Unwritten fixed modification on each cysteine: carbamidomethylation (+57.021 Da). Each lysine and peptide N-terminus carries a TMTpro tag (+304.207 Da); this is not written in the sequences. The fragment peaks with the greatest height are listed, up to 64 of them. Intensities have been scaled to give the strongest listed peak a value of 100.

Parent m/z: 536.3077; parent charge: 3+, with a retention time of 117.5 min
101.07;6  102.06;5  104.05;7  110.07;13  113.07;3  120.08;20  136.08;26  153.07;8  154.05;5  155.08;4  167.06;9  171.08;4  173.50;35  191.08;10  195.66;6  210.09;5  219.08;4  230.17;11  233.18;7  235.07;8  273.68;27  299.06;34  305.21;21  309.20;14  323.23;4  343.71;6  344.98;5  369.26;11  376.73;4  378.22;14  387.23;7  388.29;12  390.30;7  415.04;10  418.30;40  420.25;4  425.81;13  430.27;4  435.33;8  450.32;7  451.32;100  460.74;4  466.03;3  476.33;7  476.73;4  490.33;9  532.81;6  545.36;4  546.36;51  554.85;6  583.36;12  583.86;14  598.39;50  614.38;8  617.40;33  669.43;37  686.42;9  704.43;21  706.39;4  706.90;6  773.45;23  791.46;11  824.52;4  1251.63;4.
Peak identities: y(1) +K (451.32), y(2) +F (598.39), y(3) +A (669.43), b(1) +I (418.30), b(2) +Q (546.36), b(3) +A (617.40), b(4) +S (704.43), b(5) +S (791.46), b(4)-H2O (686.42), b(5)-H2O (773.45), a(1) (390.30), M(ox)A-CO internal (191.08), M(ox)A internal (219.08), SM(ox) internal (235.07), imm Q (101.07), imm M (104.05), imm F (120.08), whole tag (305.21)
Shortlist:
1. IQASSM(ox)AFK: 99%
Mods: oxidation on M6
Elemental formula: C59[13C]14H121N13[15N]4O20S
Theoretical neutral mass: 1605.9046 Da
Error: -2.0 ppm
Bond coverage: 8 of 8
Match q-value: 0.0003
Source protein: Transgelin-2 (Tagln2, Q9WVA4)
Protein positions: 80-88
Protein's organism: Mus musculus
Precursor neutral mass: 1605.901 Da
Stretches of unproven order: none

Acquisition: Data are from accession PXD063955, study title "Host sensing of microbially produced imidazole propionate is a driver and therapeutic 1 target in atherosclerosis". Sample organism: Mus musculus. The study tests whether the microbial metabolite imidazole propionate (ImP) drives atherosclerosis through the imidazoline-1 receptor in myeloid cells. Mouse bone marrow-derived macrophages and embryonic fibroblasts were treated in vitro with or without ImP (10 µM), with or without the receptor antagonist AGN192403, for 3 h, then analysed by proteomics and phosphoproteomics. The sample was digested using trypsin. The fragmentation method was HCD, and the measurements were made on Orbitrap Fusion.